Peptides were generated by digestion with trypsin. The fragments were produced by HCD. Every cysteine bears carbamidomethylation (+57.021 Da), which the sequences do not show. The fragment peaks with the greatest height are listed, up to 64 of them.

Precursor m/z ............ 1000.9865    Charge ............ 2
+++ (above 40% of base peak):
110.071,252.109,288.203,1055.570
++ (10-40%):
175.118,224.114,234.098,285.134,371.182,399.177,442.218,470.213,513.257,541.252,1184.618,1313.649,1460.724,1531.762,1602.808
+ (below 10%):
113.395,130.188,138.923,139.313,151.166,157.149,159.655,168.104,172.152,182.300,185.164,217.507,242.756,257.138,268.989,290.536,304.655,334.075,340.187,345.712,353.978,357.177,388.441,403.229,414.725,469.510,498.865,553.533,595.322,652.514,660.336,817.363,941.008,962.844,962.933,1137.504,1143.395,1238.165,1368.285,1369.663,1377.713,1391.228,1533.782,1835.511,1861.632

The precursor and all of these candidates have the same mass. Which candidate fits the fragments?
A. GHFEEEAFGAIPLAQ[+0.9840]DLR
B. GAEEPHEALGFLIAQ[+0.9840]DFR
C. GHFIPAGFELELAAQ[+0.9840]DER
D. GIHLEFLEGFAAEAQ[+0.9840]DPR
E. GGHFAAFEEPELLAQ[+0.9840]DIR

The answer is E. b and y ions that find a matching peak: 3 for A, 1 for B, 1 for C, 1 for D and 14 for E.

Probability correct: 99%
Annotated peaks: {"110.07": "imm(H)", "175.12": "y1", "224.11": "a3", "234.10": "b3-18", "252.11": "b3", "257.14": "internal-HF-28", "285.13": "internal-HF", "288.20": "y2", "340.19": "internal-PEL", "371.18": "a4", "399.18": "b4", "403.23": "y3", "442.22": "a5", "470.21": "b5", "513.26": "a6", "541.25": "b6", "817.36": "b8", "1055.57": "y9", "1184.62": "y10", "1313.65": "y11", "1460.72": "y12", "1531.76": "y13", "1602.81": "y14"}